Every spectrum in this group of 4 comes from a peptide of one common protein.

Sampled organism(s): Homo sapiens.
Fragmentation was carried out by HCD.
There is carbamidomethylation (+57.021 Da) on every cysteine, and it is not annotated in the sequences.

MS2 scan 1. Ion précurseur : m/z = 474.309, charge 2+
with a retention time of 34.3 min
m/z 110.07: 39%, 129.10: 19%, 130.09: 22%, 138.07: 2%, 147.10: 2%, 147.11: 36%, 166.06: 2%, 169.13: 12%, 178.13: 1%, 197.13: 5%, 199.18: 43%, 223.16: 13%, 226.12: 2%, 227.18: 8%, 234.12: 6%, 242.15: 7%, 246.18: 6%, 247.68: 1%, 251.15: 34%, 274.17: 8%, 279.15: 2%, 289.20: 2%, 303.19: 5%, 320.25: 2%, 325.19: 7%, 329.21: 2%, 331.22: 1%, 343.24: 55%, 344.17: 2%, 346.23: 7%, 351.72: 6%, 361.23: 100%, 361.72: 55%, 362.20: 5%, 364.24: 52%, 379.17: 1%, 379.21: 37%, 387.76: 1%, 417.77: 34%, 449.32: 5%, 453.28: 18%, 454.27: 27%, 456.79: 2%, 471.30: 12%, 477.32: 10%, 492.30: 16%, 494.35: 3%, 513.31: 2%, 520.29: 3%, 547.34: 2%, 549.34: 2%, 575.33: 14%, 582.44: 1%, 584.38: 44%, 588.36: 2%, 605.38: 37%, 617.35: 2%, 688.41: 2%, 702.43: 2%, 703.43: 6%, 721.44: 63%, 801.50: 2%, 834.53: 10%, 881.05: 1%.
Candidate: ILHIQPVK [99%]
Fragment matches:
m/z 110.07: 39% "immonium H", 129.10: 19% "y1-H2O", 130.09: 22% "y1-NH3", 138.07: 2% "unassigned", 147.10: 2% "unassigned", 147.11: 36% "y1", 166.06: 2% "unassigned", 169.13: 12% "internal PV-CO", 178.13: 1% "unassigned", 197.13: 5% "internal PV", 199.18: 43% "a2", 223.16: 13% "internal LH-CO", 226.12: 2% "internal QP", 227.18: 8% "b2", 234.12: 6% "unassigned", 242.15: 7% "internal IQ", 246.18: 6% "y2", 247.68: 1% "unassigned", 251.15: 34% "internal LH", 274.17: 8% "unassigned", 279.15: 2% "unassigned", 289.20: 2% "unassigned", 303.19: 5% "b5 2+", 320.25: 2% "unassigned", 325.19: 7% "internal QPV", 329.21: 2% "unassigned", 331.22: 1% "unassigned", 343.24: 55% "y3", 344.17: 2% "unassigned", 346.23: 7% "b3-H2O", 351.72: 6% "b6 2+", 361.23: 100% "unassigned", 361.72: 55% "unassigned", 362.20: 5% "unassigned", 364.24: 52% "b3", 379.17: 1% "unassigned", 379.21: 37% "internal HIQ", 387.76: 1% "unassigned", 417.77: 34% "y7 2+", 449.32: 5% "a4", 453.28: 18% "y4-H2O", 454.27: 27% "y4-NH3", 456.79: 2% "unassigned", 471.30: 12% "y4", 477.32: 10% "b4", 492.30: 16% "internal LHIQ", 494.35: 3% "unassigned", 513.31: 2% "unassigned", 520.29: 3% "unassigned", 547.34: 2% "unassigned", 549.34: 2% "unassigned", 575.33: 14% "unassigned", 582.44: 1% "unassigned", 584.38: 44% "y5", 588.36: 2% "unassigned", 605.38: 37% "b5", 617.35: 2% "unassigned", 688.41: 2% "unassigned", 702.43: 2% "b6", 703.43: 6% "unassigned", 721.44: 63% "y6", 801.50: 2% "b7", 834.53: 10% "y7", 881.05: 1% "unassigned".

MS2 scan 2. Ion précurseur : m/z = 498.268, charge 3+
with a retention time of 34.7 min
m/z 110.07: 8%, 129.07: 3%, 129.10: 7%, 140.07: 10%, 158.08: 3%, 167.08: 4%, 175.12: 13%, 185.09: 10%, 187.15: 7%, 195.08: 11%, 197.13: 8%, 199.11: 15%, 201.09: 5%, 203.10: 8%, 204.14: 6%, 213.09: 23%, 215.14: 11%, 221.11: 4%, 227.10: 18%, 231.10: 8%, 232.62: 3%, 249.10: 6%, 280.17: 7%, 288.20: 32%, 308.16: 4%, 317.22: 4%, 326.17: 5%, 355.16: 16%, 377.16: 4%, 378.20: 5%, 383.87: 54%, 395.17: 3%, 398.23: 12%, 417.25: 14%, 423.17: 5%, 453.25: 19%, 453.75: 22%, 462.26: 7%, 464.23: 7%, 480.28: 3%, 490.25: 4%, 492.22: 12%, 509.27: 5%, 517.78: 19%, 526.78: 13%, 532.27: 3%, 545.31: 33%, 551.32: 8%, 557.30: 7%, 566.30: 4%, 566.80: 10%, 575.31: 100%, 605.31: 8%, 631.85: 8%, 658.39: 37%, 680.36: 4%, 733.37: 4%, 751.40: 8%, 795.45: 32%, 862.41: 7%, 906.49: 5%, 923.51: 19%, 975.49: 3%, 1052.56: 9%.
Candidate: ETLPEQHLQELR [99%]
Fragment matches:
m/z 110.07: 8% "immonium H", 129.07: 3% "unassigned", 129.10: 7% "unassigned", 140.07: 10% "unassigned", 158.08: 3% "unassigned", 167.08: 4% "unassigned", 175.12: 13% "y1", 185.09: 10% "unassigned", 187.15: 7% "internal TL-CO", 195.08: 11% "unassigned", 197.13: 8% "internal TL-H2O", 199.11: 15% "internal PE-CO", 201.09: 5% "unassigned", 203.10: 8% "a2", 204.14: 6% "unassigned", 213.09: 23% "b2-H2O", 215.14: 11% "internal TL", 221.11: 4% "unassigned", 227.10: 18% "internal PE", 231.10: 8% "b2", 232.62: 3% "unassigned", 249.10: 6% "unassigned", 280.17: 7% "unassigned", 288.20: 32% "y2", 308.16: 4% "unassigned", 317.22: 4% "unassigned", 326.17: 5% "b3-H2O", 355.16: 16% "internal PEQ", 377.16: 4% "internal EQH-H2O", 378.20: 5% "unassigned", 383.87: 54% "y9 3+", 395.17: 3% "internal EQH", 398.23: 12% "y6 2+", 417.25: 14% "y3", 423.17: 5% "unassigned", 453.25: 19% "y7-H2O 2+", 453.75: 22% "y7-NH3 2+", 462.26: 7% "y7 2+", 464.23: 7% "unassigned", 480.28: 3% "unassigned", 490.25: 4% "unassigned", 492.22: 12% "internal PEQH", 509.27: 5% "unassigned", 517.78: 19% "y8-H2O 2+", 526.78: 13% "y8 2+", 532.27: 3% "unassigned", 545.31: 33% "y4", 551.32: 8% "unassigned", 557.30: 7% "unassigned", 566.30: 4% "y9-H2O 2+", 566.80: 10% "y9-NH3 2+", 575.31: 100% "y9 2+", 605.31: 8% "internal PEQHL", 631.85: 8% "y10 2+", 658.39: 37% "y5", 680.36: 4% "unassigned", 733.37: 4% "internal PEQHLQ", 751.40: 8% "unassigned", 795.45: 32% "y6", 862.41: 7% "unassigned", 906.49: 5% "y7-NH3", 923.51: 19% "y7", 975.49: 3% "unassigned", 1052.56: 9% "y8".

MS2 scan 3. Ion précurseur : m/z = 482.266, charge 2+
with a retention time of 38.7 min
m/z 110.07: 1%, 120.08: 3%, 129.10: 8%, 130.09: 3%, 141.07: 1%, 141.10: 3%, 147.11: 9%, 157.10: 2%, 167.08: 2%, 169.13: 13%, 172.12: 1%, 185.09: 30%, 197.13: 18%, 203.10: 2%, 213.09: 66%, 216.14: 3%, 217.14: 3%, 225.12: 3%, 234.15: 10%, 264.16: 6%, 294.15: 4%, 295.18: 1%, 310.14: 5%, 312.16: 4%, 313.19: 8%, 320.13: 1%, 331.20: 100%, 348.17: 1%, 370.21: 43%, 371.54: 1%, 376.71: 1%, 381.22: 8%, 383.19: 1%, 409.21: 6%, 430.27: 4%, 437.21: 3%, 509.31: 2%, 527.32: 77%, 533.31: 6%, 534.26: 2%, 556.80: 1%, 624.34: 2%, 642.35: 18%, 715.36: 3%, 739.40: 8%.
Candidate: [-17.0265]-QLPDPVPSK [99%]
Fragment matches:
m/z 110.07: 1% "unassigned", 120.08: 3% "unassigned", 129.10: 8% "y1-H2O", 130.09: 3% "y1-NH3", 141.07: 1% "unassigned", 141.10: 3% "unassigned", 147.11: 9% "y1", 157.10: 2% "internal PS-CO", 167.08: 2% "internal PS-H2O", 169.13: 13% "unassigned", 172.12: 1% "unassigned", 185.09: 30% "internal PS", 197.13: 18% "a2", 203.10: 2% "unassigned", 213.09: 66% "internal PD", 216.14: 3% "y2-H2O", 217.14: 3% "unassigned", 225.12: 3% "b2", 234.15: 10% "y2", 264.16: 6% "y5 2+", 294.15: 4% "unassigned", 295.18: 1% "unassigned", 310.14: 5% "internal PDP", 312.16: 4% "internal DPV", 313.19: 8% "y3-H2O", 320.13: 1% "unassigned", 331.20: 100% "y3", 348.17: 1% "unassigned", 370.21: 43% "y7 2+", 371.54: 1% "unassigned", 376.71: 1% "unassigned", 381.22: 8% "internal PVPS", 383.19: 1% "unassigned", 409.21: 6% "a4", 430.27: 4% "y4", 437.21: 3% "b4", 509.31: 2% "y5-H2O", 527.32: 77% "y5", 533.31: 6% "unassigned", 534.26: 2% "b5", 556.80: 1% "unassigned", 624.34: 2% "y6-H2O", 642.35: 18% "y6", 715.36: 3% "unassigned", 739.40: 8% "y7".

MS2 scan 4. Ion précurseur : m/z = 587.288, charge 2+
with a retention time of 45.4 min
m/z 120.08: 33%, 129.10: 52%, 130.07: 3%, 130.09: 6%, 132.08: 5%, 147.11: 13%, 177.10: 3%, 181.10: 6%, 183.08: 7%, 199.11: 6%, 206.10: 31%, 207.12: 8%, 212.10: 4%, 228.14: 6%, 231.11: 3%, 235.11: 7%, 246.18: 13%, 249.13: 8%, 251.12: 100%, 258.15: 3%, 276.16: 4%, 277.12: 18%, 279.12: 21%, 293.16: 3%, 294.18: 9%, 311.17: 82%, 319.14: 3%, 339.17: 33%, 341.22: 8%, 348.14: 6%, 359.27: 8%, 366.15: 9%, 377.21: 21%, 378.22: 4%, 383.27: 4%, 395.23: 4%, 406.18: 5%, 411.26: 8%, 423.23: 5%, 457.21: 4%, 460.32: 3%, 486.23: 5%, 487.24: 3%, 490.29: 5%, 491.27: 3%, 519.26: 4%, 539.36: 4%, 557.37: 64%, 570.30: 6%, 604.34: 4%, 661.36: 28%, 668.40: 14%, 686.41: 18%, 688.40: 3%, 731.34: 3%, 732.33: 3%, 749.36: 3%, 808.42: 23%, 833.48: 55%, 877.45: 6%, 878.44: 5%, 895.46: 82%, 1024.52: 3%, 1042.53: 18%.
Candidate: MFSFGNITEK [99%]
Fragment matches:
m/z 120.08: 33% "immonium F", 129.10: 52% "y1-H2O", 130.07: 3% "unassigned", 130.09: 6% "y1-NH3", 132.08: 5% "unassigned", 147.11: 13% "y1", 177.10: 3% "unassigned", 181.10: 6% "unassigned", 183.08: 7% "unassigned", 199.11: 6% "unassigned", 206.10: 31% "unassigned", 207.12: 8% "internal FS-CO", 212.10: 4% "unassigned", 228.14: 6% "internal NI", 231.11: 3% "unassigned", 235.11: 7% "internal FS", 246.18: 13% "unassigned", 249.13: 8% "unassigned", 251.12: 100% "a2", 258.15: 3% "y2-H2O", 276.16: 4% "y2", 277.12: 18% "unassigned", 279.12: 21% "b2", 293.16: 3% "unassigned", 294.18: 9% "unassigned", 311.17: 82% "unassigned", 319.14: 3% "internal FGN", 339.17: 33% "unassigned", 341.22: 8% "unassigned", 348.14: 6% "b3-H2O", 359.27: 8% "unassigned", 366.15: 9% "b3", 377.21: 21% "y3", 378.22: 4% "unassigned", 383.27: 4% "unassigned", 395.23: 4% "unassigned", 406.18: 5% "internal SFGN", 411.26: 8% "unassigned", 423.23: 5% "unassigned", 457.21: 4% "unassigned", 460.32: 3% "unassigned", 486.23: 5% "unassigned", 487.24: 3% "unassigned", 490.29: 5% "y4", 491.27: 3% "unassigned", 519.26: 4% "unassigned", 539.36: 4% "unassigned", 557.37: 64% "unassigned", 570.30: 6% "unassigned", 604.34: 4% "y5", 661.36: 28% "y6", 668.40: 14% "unassigned", 686.41: 18% "unassigned", 688.40: 3% "unassigned", 731.34: 3% "unassigned", 732.33: 3% "unassigned", 749.36: 3% "unassigned", 808.42: 23% "y7", 833.48: 55% "unassigned", 877.45: 6% "y8-H2O", 878.44: 5% "y8-NH3", 895.46: 82% "y8", 1024.52: 3% "y9-H2O", 1042.53: 18% "y9".

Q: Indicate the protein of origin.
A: tRNA wybutosine-synthesizing protein 2 homolog (TRMT12, Q53H54).

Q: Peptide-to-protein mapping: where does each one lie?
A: ETLPEQHLQELR (64-75), QLPDPVPSK (88-96), MFSFGNITEK (216-225), ILHIQPVK (419-426).

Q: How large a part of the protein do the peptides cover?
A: 39 out of 448 residues (9%).